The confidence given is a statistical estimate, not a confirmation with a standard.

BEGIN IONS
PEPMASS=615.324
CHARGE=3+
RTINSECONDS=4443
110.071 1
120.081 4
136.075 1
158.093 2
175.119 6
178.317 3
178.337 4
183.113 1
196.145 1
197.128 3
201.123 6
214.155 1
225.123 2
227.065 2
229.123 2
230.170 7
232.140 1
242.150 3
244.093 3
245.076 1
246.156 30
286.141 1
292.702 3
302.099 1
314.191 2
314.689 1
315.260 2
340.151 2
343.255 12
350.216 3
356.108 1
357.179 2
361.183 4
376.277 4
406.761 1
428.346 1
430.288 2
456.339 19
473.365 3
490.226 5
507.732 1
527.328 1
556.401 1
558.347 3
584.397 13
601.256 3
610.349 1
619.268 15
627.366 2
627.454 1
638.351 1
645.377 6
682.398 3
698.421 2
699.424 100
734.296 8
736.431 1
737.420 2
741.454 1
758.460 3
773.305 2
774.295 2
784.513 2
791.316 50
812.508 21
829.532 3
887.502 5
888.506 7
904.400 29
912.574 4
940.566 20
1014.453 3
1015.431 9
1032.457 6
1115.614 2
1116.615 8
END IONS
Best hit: [TMT6plex]-LLQDLQLGDEEDAR [99%]
Modifications: a TMT 6/10/11-plex tag on the N-terminus
Molecular formula: C75[13C]4H131N20[15N]O29
Share of listed intensity explained: 79%
Backbone bonds with an ion: 13 of 13
Neutral mass: 1842.950 Da
Peak labels: 175.119 (y1), 246.156 (y2), 361.183 (y3), 490.226 (y4), 619.268 (y5), 734.296 (y6), 791.316 (y7), 904.400 (y8), 1032.457 (y9), 343.255 (b1), 456.339 (b2), 584.397 (b3), 699.424 (b4), 812.508 (b5), 940.566 (b6), 158.093 (y1-17), 601.256 (y5-18), 773.305 (y7-18), 774.295 (y7-17), 1014.453 (y9-18), 1015.431 (y9-17), 507.732 (y9-18^2), 682.398 (b4-17), 315.260 (a1), 428.346 (a2), 556.401 (a3), 784.513 (a5), 912.574 (a6), 214.155 (int(LQ-28)), 227.065 (int(DE-18)), 242.150 (int(LQ)), 244.093 (int(QD)), 245.076 (int(DE)), 286.141 (int(LGD)), 302.099 (int(GDE)), 357.179 (int(LQD)), 230.170 (whole tag)

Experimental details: organism=Homo sapiens. Experimental condition: material: cultured cells. Enzyme used for proteolysis: trypsin. MS2 spectra: HCD, acquired on Orbitrap Fusion Lumos.